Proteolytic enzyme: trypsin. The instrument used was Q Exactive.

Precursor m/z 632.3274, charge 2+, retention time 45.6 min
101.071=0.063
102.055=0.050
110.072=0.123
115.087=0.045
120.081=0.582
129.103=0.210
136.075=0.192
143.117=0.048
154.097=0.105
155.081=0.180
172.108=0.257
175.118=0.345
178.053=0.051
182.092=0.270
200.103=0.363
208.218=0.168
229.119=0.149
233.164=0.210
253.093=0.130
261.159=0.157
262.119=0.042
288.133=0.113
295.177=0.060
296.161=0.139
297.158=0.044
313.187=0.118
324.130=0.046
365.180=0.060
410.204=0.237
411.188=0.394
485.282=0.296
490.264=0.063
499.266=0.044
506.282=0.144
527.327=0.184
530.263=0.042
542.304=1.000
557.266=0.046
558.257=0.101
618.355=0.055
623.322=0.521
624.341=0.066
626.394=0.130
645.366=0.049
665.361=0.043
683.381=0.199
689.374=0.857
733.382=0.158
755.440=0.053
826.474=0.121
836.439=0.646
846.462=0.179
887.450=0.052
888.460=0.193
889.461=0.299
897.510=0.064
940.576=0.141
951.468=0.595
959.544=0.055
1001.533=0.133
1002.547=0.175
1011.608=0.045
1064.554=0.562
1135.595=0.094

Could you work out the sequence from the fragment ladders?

For precursor m/z 632.3274 and charge 2+: neutral mass 1262.640 Da.

y series (read from the C-terminus; start 19.018, water plus a proton):
y1 175.118: +156.100 = R
y? 485.282: +310.164 = a gap (residues unknown)
y? 542.304: +57.022 = G
y? 689.374: +147.070 = F
y? 836.439: +147.065 = F
y? 951.468: +115.029 = D
y? 1064.554: +113.086 = L/I
y? 1135.595: +71.041 = A
How far from the last y ion to MH+? 128.05 = Q

b series from the N-terminal end, starting value H+ (1.007):
b2 200.103: +199.096 = a gap that fits A + Q (order open)
b3 313.187: +113.084 = L/I

These steps get as far as QALDFFG<310.164>R, leaving the gaps open. L is written for L/I.

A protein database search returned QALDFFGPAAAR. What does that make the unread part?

Gap 310.164 -> PAAA (310.164)
Peptide mass: 1262.641 Da (calculated).

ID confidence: confident, 99%
Annotated peaks:
101.071,a1
120.081,Imm-F
155.081,internal GP
172.108,a2
175.118,y1
182.092,b2-H2O
200.103,b2
229.119,internal LD
295.177,b3-H2O
296.161,b3-NH3
297.158,internal GPAA
313.187,b3
410.204,b4-H2O
411.188,b4-NH3
485.282,y5
542.304,y6
557.266,b5-H2O
558.257,b5-NH3
623.322,precursor-H2O++
689.374,y7
836.439,y8
951.468,y9
1064.554,y10
1135.595,y11
Apparently also in the isolation window: RGADVLAVGSAAAEVPAALR (3+), giving b5 499.266, y5 527.327, y6 626.394, b7 683.381, y7 755.440, y8 826.474, y9 897.510